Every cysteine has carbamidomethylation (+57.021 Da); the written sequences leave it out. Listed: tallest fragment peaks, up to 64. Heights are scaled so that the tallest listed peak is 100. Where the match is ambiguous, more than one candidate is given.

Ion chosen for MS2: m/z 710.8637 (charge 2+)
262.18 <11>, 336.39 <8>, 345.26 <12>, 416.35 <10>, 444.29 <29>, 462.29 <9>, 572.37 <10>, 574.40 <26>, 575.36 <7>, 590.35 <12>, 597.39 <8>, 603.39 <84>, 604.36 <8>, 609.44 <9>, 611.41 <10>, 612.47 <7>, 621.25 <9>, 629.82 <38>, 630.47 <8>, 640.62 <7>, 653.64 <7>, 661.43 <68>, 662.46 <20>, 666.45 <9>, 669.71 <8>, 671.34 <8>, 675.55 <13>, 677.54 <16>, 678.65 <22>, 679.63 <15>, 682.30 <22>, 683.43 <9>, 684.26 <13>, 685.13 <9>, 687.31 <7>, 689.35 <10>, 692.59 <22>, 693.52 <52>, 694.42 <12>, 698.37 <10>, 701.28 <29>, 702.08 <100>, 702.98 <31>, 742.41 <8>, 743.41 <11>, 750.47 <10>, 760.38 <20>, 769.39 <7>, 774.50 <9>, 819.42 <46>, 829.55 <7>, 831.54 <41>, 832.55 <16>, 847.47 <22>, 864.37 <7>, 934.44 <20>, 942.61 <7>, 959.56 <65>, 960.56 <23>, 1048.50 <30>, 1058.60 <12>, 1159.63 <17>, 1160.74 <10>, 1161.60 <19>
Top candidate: NM(ox)TVQGISGTGALR
Match probability: 99%
Modified residues: oxidation on M2
Chemical formula: C57H101N19O21S
Calculated mass: 1419.7140 Da
Precursor mass error: -0.8 ppm
Intensity explained: 47%
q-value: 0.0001
Stretches of unproven order: N1-M2, G9-T10, G11-R14
Ions assigned: y4+ 416.35 | y6+ 574.40 | y7+ 661.43 | y8+ 774.50 | y9+ 831.54 | y10+ 959.56 | y11+ 1058.60 | y12+ 1159.63 | b2+ 262.18 | b4+ 462.29 | b5+ 590.35 | b7+ 760.38 | b8+ 847.47 | y10-NH3+ 942.61 | b3-H2O+ 345.26 | b4-H2O+ 444.29 | b5-H2O+ 572.37 | b7-H2O+ 742.41 | b7-NH3+ 743.41 | b8-H2O+ 829.55 | precursor-H2O++ 702.08 | y6+ 13C 575.36 | y7+ 13C 662.46 | y9+ 13C 832.55 | y10+ 13C 960.56 | y12+ 13C 1160.74

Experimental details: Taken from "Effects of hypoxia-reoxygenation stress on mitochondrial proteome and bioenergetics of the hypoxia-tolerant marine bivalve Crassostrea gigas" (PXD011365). Material from Magallana gigas was analysed. Recorded for this sample: material: gill mitochondria; extract: phosphoprotein-enriched mitochondrial proteins. Cleaved with trypsin. Spectra were acquired by CID fragmentation. The fragment scans are low resolution (about ±0.5 m/z).